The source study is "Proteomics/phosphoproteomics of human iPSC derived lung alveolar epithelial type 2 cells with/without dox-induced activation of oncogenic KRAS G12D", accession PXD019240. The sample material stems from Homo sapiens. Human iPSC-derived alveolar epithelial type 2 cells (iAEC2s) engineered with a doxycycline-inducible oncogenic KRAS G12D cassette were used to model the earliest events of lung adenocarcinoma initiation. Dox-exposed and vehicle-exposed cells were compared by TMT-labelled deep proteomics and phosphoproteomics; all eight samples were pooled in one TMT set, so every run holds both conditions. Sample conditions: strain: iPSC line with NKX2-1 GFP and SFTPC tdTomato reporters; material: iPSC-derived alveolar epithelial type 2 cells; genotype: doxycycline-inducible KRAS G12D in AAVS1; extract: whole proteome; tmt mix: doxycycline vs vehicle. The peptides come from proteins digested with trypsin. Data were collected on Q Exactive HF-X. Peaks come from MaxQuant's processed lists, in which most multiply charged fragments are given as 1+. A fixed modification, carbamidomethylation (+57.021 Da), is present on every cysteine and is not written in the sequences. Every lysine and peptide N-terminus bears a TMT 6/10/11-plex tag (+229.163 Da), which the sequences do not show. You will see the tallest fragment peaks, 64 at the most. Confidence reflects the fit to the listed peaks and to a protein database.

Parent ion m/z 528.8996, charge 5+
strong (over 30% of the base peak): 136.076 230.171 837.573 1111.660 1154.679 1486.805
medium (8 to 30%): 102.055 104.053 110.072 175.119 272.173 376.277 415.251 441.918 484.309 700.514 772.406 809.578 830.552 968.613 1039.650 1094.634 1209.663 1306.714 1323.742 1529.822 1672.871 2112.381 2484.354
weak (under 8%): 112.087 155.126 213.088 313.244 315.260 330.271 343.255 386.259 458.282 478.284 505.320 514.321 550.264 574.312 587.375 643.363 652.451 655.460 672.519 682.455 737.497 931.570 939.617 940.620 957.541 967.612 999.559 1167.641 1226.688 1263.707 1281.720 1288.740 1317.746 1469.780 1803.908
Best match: LKHMADYPDYKYRPR [99%]
Elemental formula: C113[13C]12H193N28[15N]3O29S; Error: +0.1 ppm; Matched intensity: 75%; Bond coverage: 11 of 14; Observed mass: 2639.462 Da
Fragment matches: imm(M) at 104.053, imm(H) at 110.072, imm(R-NH3) at 112.087, imm(Y) at 136.076, y1 at 175.119, int. PD at 213.088, tag ion at 230.171, y2 at 272.173, a1 at 315.260, b1 at 343.255, y8+++ at 441.918, y4-NH3 at 574.312, a2 at 672.519, b2 at 700.514, a3 at 809.578, b3 at 837.573, y5-NH3 at 931.570, a4 at 940.620, b4 at 968.613, b5 at 1039.650, y6-NH3 at 1094.634, y6 at 1111.660, b6 at 1154.679, y7-NH3 at 1209.663, y7 at 1226.688, y8-NH3 at 1306.714, b7 at 1317.746, y8 at 1323.742, y9-NH3 at 1469.780, y9 at 1486.805, b9 at 1529.822, y11 at 1672.871, y12 at 1803.908